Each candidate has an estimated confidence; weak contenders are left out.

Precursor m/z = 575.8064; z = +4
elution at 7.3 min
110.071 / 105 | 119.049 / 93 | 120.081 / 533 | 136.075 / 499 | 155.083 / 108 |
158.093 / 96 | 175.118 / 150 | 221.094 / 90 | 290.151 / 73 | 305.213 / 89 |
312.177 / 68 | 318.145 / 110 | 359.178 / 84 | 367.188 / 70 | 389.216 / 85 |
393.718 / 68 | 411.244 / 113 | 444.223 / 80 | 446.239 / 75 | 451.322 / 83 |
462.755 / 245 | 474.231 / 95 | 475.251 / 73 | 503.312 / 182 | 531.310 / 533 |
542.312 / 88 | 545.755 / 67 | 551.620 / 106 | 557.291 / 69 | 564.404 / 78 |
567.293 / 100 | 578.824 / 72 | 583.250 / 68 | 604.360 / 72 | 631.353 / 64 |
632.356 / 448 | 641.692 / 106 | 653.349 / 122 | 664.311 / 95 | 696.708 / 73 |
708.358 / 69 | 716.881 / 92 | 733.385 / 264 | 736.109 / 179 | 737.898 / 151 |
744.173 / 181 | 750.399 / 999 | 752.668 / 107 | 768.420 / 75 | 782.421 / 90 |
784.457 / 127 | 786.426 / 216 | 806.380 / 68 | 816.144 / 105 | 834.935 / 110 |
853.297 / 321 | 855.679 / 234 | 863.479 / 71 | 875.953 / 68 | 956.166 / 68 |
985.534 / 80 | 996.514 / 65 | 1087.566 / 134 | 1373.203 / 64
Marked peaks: 110.071 Imm-H | 120.081 Imm-F | 136.075 Imm-Y | 158.093 y1-NH3 | 175.118 y1 | 305.213 tag ion | 312.177 y2 | 318.145 int. PGY | 367.188 y6-NH3++ | 411.244 y3 | 446.239 int. FANL | 474.231 int. PGYVG | 503.312 a2 | 531.310 b2 | 604.360 a3 | 632.356 b3 | 653.349 y5 | 733.385 y6-NH3 | 750.399 y6 | 768.420 b5-H2O | 786.426 b5 | 834.935 y15++ | 863.479 y7 | 1087.566 b8-H2O
Plausible peptides: {"[TMTpro]-PETPGYVGFANLPNQVHR": "confident"}
Mods: a TMTpro tag on the N-terminus; Error: -3.0 ppm; Cleavages seen: 9 of 17; Protein: Septin-2 (SEPTIN2, Q15019); Location: 12-29; Species: Homo sapiens; Specificity: one end was not made by the enzyme

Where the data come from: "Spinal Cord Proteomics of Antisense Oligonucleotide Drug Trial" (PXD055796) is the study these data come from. Origin (species): Homo sapiens. Conditions of this sample: run type: fraction series; material: spinal cord tissue; extract: high-pH reversed-phase peptide fraction; fraction: 87. Protein cleavage by trypsin. Acquired on Orbitrap Astral with HCD.